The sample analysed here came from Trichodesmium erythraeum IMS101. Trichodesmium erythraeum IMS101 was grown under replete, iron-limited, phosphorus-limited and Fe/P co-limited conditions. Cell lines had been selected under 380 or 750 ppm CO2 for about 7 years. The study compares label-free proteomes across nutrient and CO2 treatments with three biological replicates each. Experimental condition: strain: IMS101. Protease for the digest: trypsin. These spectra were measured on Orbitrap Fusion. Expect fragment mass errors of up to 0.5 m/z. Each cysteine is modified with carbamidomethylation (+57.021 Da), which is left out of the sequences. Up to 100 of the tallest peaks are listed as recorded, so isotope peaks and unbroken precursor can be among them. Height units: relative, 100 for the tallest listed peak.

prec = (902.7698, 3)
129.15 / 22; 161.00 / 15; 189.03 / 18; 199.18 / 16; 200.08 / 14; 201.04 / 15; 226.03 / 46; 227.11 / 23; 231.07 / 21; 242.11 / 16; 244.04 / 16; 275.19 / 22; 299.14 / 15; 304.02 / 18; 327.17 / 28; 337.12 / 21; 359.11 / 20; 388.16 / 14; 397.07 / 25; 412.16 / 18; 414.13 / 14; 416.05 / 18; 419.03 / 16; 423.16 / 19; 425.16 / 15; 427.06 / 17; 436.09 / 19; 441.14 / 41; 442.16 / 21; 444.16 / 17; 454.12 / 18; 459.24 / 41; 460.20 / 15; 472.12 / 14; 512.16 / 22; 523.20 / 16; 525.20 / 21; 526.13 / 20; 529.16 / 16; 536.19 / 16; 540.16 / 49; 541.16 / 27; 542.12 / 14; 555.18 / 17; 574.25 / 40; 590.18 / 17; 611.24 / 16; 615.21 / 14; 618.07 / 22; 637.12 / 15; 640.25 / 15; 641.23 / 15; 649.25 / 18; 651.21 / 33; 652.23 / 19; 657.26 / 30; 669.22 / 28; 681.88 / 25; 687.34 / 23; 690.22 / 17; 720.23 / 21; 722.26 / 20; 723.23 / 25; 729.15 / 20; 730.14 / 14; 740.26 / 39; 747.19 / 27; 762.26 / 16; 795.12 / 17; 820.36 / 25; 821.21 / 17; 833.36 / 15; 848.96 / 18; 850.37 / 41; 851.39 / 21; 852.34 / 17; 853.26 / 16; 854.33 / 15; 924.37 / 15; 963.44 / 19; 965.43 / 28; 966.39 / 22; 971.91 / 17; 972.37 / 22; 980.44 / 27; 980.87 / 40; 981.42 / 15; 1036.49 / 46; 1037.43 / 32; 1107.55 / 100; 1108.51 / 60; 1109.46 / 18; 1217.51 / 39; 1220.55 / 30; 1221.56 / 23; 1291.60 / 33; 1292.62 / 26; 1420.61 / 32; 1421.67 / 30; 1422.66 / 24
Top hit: GMDDQAEPQTNVEAIAADYIDALKK (confidence 99%)
Elemental formula: C115H184N30O43S; Error: +0.8 ppm; Share of listed intensity explained: 40%; Cleavages seen: 18 of 24; From protein: AMP-dependent synthetase and ligase (Tery_2109, Q113H9); Location: 748-772; Order taken from the database: G1-M2, Q5-A6, P8-Q9, T10-V12
Identified fragments:
161.00	a2
189.03	b2
275.19	y2
304.02	b3
388.16	y3
419.03	b4
441.14	y4-H2O
459.24	y4
460.20	y4 isotope
574.25	y5
618.07	b6
687.34	y6
729.15	b7-H2O
747.19	b7
833.36	y7-NH3
850.37	y7
851.39	y7 isotope
965.43	y8
966.39	y8 isotope
972.37	b9
980.87	y18^2
1036.49	y9
1037.43	y9 isotope
1107.55	y10
1108.51	y10 isotope
1220.55	y11
1221.56	y11 isotope
1291.60	y12
1292.62	y12 isotope
1420.61	y13
1421.67	y13 isotope